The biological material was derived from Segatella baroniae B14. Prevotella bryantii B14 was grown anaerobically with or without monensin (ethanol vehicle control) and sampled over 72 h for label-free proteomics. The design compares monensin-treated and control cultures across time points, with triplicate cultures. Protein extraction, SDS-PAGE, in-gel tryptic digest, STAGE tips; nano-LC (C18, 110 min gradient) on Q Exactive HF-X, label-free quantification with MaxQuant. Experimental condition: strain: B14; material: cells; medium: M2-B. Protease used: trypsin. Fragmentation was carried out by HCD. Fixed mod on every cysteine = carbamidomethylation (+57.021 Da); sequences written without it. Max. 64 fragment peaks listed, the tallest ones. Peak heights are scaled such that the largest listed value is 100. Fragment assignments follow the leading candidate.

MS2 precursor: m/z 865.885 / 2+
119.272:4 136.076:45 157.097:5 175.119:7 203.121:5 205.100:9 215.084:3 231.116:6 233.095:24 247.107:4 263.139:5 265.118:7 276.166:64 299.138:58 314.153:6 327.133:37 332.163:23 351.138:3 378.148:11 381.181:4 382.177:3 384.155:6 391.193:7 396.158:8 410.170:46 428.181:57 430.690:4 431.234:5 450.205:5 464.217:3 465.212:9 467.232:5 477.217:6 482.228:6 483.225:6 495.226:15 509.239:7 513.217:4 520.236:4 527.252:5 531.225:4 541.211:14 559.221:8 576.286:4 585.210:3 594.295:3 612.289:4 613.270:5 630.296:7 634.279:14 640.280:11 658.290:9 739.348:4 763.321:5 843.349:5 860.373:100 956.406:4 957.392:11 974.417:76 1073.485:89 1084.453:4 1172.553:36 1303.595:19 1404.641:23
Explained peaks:
y1 +R	175.119
y2 +T	276.166
y3 +D	391.193
y4 +E	520.236
y5 +N	634.279
y6 +E	763.321
y7 +P	860.373
y7++	430.690
y8 +N	974.417
y9 +V	1073.485
y10 +V	1172.553
y11 +M	1303.595
y12 +T	1404.641
b2 +YY	327.133
b3 +T	428.181
b4 +M	559.221
b5 +V	658.290
y7-NH3	843.349
y8-H2O	956.406
y8-NH3	957.392
b3-H2O	410.170
b4-H2O	541.211
b5-H2O	640.280
b6-H2O	739.348
a2	299.138
a4	531.225
a5	630.296
internal MV-CO	203.121
internal TM-CO	205.100
internal TM-H2O	215.084
internal MV	231.116
internal TM	233.095
internal YT-H2O	247.107
internal YT	265.118
internal TMV-H2O	314.153
internal TMV	332.163
internal YTM-H2O	378.148
internal YTM	396.158
internal TMVV	431.234
internal YTMV	495.226
Imm-Y	136.076
Best hit: YYTMVVNPENEDTR - very high
Mods: none
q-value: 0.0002
Protein's organism: Segatella baroniae
Residues the ladder does not order: none